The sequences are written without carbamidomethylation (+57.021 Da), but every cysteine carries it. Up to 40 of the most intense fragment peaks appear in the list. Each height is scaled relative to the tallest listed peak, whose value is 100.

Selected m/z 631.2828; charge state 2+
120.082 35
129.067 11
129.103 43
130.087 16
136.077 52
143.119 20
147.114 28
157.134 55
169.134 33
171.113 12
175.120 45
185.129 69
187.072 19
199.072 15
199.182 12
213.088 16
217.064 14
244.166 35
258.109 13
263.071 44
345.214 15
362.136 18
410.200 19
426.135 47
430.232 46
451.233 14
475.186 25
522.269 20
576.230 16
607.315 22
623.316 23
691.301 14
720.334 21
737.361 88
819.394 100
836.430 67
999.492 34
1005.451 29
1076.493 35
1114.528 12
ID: M(ox)DYVNTAFER, near certain
Modified residues: oxidation on M1; Formula: C54H80N14O19S; Precursor error: +5.2 ppm; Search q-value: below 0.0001; Protein: Cinnamyl alcohol dehydrogenase 5 (CAD5, O49482); Taxon: Arabidopsis thaliana
Peak assignments:
ion	m/z
immonium F	120.08
immonium Y	136.08
y1	175.12
b2-64	199.07
b2	263.07
b3-64	362.14
b3	426.14
y3	451.23
y4	522.27
y5	623.32
y6-17	720.33
y6	737.36
y7	836.43
y8	999.49
y9	1114.53

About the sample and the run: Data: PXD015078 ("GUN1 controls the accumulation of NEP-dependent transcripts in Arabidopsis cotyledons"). The sample was taken from Arabidopsis thaliana. Conditions of this sample: strain: Col-0; genotype: wild type; material: seedlings (cotyledons); treatment: none (no lincomycin); time: 6 days after sowing; extract: soluble protein fraction. For digestion, trypsin was used. Acquisition instrument: Q Exactive.